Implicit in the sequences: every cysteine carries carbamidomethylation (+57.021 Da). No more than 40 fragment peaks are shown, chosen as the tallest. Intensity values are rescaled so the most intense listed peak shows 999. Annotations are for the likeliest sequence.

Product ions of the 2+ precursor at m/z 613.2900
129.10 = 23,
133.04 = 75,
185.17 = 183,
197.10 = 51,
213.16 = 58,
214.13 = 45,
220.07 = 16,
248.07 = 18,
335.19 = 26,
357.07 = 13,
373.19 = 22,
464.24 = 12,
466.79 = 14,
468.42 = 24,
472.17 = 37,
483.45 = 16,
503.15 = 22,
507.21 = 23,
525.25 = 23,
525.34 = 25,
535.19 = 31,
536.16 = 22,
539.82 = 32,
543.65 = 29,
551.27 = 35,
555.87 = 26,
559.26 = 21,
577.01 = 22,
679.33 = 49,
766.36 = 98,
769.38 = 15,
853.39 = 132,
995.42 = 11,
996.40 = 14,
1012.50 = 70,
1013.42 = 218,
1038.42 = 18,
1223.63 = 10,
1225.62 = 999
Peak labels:
335.19	y3
464.24	y4
551.27	y5
679.33	y7
766.36	y8
853.39	y9
1013.42	y10
507.21	y10^2
213.16	b2
373.19	b3
129.10	y1-18
995.42	y10-18
996.40	y10-17
185.17	a2
133.04	immonium C(cam)
Putative peptide: IVCSSGASESTK
Chance of being right: 0.99
Modifications: only the fixed ones; Bond coverage: 7 of 11; Organism: Trypanosoma brucei; Measured neutral mass: 1224.565 Da

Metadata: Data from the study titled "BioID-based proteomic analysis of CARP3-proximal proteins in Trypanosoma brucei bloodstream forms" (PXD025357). The sample was obtained from Trypanosoma brucei. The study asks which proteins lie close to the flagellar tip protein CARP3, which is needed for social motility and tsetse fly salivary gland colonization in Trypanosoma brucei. Conditions of this sample: material: cells; time: bloodstream form. The peptides come from proteins digested with trypsin. The instrument used was Q Exactive. Charge deconvolution was applied to those fragments whose charge was readable.